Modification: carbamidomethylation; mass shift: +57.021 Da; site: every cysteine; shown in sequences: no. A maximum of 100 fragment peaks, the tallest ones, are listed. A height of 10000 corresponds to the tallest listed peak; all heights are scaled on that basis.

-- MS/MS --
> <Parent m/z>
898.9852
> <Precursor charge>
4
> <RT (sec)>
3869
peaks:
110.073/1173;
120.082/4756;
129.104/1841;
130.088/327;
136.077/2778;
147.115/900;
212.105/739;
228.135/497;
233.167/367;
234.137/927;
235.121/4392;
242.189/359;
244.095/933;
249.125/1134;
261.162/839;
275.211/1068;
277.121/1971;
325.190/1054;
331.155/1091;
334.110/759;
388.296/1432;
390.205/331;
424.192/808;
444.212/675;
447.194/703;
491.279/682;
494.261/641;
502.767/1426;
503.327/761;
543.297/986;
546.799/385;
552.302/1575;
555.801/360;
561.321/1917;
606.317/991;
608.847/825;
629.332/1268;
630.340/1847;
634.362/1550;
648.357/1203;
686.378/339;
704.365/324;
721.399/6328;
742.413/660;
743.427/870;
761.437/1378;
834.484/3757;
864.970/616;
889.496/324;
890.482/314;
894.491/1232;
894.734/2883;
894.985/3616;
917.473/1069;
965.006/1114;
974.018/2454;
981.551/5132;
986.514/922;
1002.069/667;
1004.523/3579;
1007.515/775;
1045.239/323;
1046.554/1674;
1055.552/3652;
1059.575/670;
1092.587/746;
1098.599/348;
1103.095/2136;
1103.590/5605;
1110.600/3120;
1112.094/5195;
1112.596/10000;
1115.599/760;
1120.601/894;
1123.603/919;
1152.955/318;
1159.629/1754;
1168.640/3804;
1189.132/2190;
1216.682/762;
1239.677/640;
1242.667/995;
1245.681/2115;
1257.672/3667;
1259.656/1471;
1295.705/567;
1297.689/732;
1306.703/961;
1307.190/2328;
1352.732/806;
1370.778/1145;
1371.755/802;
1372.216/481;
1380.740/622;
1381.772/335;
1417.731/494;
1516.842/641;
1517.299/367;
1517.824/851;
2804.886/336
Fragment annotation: 110.073 [imm H] | 120.082 [imm F] | 129.104 [y1-H2O] | 130.088 [y1-NH3] | 136.077 [imm Y] | 147.115 [y1] | 212.105 [PN internal] | 228.135 [NI internal] | 233.167 [IF-CO internal] | 235.121 [b2] | 242.189 [LK internal] | 244.095 [QD internal] | 249.125 [FE-CO internal] | 261.162 [IF internal] | 275.211 [y2] | 277.121 [FE internal] | 325.190 [PNI internal] | 331.155 [b3-H2O] | 334.110 [SMD internal] | 388.296 [y3] | 390.205 [IFE internal] | 424.192 [FEF internal] | 444.212 [SLQD internal] | 447.194 [LSMD internal] | 491.279 [y8++] | 494.261 [b9-NH3++] | 502.767 [b9++] | 503.327 [y4] | 543.297 [b10-H2O++] | 546.799 [y9-H2O++] | 552.302 [b10++] | 555.801 [y9++] | 561.321 [b5] | 608.847 [b11++] | 629.332 [y10++] | 630.340 [b6-H2O] | 634.362 [y5] | 648.357 [b6] | 704.365 [y6-NH3] | 721.399 [y6] | 742.413 [y12++] | 743.427 [b7-H2O] | 761.437 [b7] | 834.484 [y7] | 889.496 [b8] | 894.491 [prec-H2O++++] | 894.734 [prec-NH3++++] | 894.985 [prec-NH3++++ isotope] | 917.473 [b16++] | 965.006 [b17-H2O++] | 974.018 [b17++] | 981.551 [y8] | 986.514 [b9-H2O] | 1002.069 [y16++] | 1004.523 [b9] | 1046.554 [b18-H2O++] | 1055.552 [b18++] | 1059.575 [y17++] | 1092.587 [y9-H2O] | 1103.095 [b19-H2O++] | 1103.590 [b10] | 1110.600 [y9] | 1112.094 [b19++] | 1112.596 [b19++ isotope] | 1123.603 [y18++] | 1159.629 [b20-H2O++] | 1168.640 [b20++] | 1189.132 [y19++] | 1216.682 [b11] | 1239.677 [y10-H2O] | 1245.681 [y20++] | 1257.672 [y10] | 1297.689 [b22-H2O++] | 1306.703 [b22++] | 1352.732 [y22++]
Best match: HPNIVSLQDVLMQDSRLYLIFEFLSMDLKK
Chance of being right: 99%
Calculated mass: 3591.8833 Da | Share of listed intensity explained: 88% | Bond coverage: 25 of 29 | Species: Homo sapiens | Precursor neutral mass: 3591.912 Da

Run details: Organism of origin: Homo sapiens. The peptides come from proteins digested with trypsin. The peptide ions were fragmented by HCD.